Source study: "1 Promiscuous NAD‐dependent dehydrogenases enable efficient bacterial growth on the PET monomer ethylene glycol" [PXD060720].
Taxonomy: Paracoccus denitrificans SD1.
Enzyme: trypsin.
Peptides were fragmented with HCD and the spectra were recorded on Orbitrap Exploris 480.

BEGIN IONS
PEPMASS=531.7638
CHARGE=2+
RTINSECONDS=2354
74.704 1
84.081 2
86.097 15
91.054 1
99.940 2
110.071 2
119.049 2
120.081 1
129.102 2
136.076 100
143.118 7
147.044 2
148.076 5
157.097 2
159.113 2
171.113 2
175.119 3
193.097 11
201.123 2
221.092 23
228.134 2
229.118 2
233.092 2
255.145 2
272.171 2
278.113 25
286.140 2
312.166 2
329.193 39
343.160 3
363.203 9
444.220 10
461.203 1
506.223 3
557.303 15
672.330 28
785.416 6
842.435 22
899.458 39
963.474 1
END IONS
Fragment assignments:
136.076  Imm-Y
329.193  y3
899.458  y9
672.330  y6
278.113  b3
221.092  b2
842.435  y8
557.303  y5
86.097  Imm-L/I
193.097  a2
444.220  y4
143.118  GL-CO internal
785.416  y7
175.119  y1
343.160  GGLD internal
506.223  b5
312.166  y3-NH3
171.113  GL internal
286.140  GLD internal
272.171  y2
228.134  GGL internal
229.118  LD internal
255.145  y2-NH3
201.123  LD-CO internal
Peptide call: YGGLDIDGPR, probability 99%
Modified residues: none
Calculated monoisotopic mass: 1061.5142 Da
Bonds covered: 9 of 9
Species: Paracoccus denitrificans
Precursor neutral mass: 1061.513 Da